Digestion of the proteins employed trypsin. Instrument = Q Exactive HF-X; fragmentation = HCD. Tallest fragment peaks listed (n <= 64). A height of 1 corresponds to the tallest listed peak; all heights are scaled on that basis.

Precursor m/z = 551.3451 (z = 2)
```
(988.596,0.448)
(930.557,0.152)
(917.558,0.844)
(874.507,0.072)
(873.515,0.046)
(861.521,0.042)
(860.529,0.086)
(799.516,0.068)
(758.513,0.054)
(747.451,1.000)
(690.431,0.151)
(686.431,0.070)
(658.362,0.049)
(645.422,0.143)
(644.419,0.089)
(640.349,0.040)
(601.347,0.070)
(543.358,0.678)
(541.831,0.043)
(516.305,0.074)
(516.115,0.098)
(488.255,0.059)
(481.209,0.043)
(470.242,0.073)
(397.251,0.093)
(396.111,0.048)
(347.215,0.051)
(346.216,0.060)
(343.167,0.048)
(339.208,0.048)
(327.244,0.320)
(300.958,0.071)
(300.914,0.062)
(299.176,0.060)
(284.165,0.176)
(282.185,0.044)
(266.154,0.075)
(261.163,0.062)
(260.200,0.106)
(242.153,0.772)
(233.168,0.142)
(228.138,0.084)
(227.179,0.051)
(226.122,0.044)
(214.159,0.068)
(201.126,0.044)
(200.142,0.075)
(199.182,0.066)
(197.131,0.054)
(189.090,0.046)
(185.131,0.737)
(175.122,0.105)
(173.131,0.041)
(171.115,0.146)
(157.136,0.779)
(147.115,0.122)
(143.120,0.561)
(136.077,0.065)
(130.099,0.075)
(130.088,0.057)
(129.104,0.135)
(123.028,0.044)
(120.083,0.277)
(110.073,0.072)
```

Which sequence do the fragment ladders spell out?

The precursor ion (m/z 551.3451, charge 2+) has a neutral mass of 1100.676 Da.

y ions, from the C-terminus, starting at water plus a proton (19.018):
y1 147.115: +128.097 = K
y2 260.200: +113.085 = L/I
y? 543.358: +283.158 = a gap, left open
y? 690.431: +147.073 = F
y? 747.451: +57.020 = G
y? 860.529: +113.078 = L/I
y? 917.558: +57.029 = G
y? 988.596: +71.038 = A
Last y -> MH+ (whole peptide): 113.09 = L/I

Starting from a proton (1.007), the b series reads from the N-terminus:
b2 185.131: +184.124 = tentatively A + L/I, order unknown
b3 242.153: +57.022 = G

These singly charged ions give only part of the sequence: LAGLGF[gap 283.158]LK. L = Leu or Ile.

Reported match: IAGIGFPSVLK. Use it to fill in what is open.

283.158: PSV, 283.153 by calculation
The whole peptide comes to 1100.659 Da, against 1100.676 measured.

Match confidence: 99%
Interpreted peaks: immonium F at 120.083, y1-H2O at 129.104, y1-NH3 at 130.088, internal-GI-CO at 143.120, y1 at 147.115, a2 at 157.136, internal-GI at 171.115, b2 at 185.131, a3 at 214.159, internal-GIG at 228.138, b3 at 242.153, y2 at 260.200, internal-PSV-H2O at 266.154, internal-PSV at 284.165, internal-AGIG at 299.176, internal-PSVL at 397.251, y5 at 543.358, y6 at 690.431, y7 at 747.451, y8 at 860.529, y9 at 917.558, y10 at 988.596